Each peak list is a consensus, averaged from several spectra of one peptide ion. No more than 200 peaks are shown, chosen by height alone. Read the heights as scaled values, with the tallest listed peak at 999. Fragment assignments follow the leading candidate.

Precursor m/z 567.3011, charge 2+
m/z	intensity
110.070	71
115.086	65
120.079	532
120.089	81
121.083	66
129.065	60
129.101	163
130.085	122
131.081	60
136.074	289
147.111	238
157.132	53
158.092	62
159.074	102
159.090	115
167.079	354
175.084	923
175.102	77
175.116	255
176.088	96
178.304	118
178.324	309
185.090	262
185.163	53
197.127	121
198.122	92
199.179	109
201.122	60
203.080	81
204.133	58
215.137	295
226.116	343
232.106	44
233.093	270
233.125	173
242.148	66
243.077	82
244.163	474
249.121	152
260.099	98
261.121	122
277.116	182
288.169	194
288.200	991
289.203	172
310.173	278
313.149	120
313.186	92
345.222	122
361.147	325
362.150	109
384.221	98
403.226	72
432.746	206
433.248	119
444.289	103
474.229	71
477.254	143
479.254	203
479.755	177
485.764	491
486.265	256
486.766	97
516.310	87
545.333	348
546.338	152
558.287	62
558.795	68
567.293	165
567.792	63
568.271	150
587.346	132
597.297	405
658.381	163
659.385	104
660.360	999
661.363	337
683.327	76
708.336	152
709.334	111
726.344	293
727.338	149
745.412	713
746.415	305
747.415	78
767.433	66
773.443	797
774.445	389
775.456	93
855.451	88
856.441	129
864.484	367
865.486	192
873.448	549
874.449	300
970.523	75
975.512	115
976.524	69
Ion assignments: y1 at 175.116, y2 at 288.200, y3 at 403.226, y4 at 516.310, y5 at 587.346, y6 at 658.381, y7 at 745.412, y9 at 970.523, y9++ at 485.764, b2 at 261.121, y1-NH3 at 158.092, y8-NH3 at 856.441, y9-NH3++ at 477.254, a2 at 233.125, precursor-H2O++ at 558.287, precursor++ at 567.293, internal PQS at 313.149, Y immonium at 136.074, y2 isotope at 289.203, y9++ isotope at 486.265, y9++ 2nd isotope at 486.766, precursor-H2O++ isotope at 558.795, precursor++ isotope at 567.792, y6 isotope at 659.385, y7 isotope at 746.415, y7 2nd isotope at 747.415
Best hit: YPQSAAIDLR
Confidence: high, 99%
Modifications: none
Theoretical neutral mass: 1132.5877 Da
Order not fixed by the main ion series: none

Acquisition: The sample was taken from Escherichia coli. Fragmentation = HCD.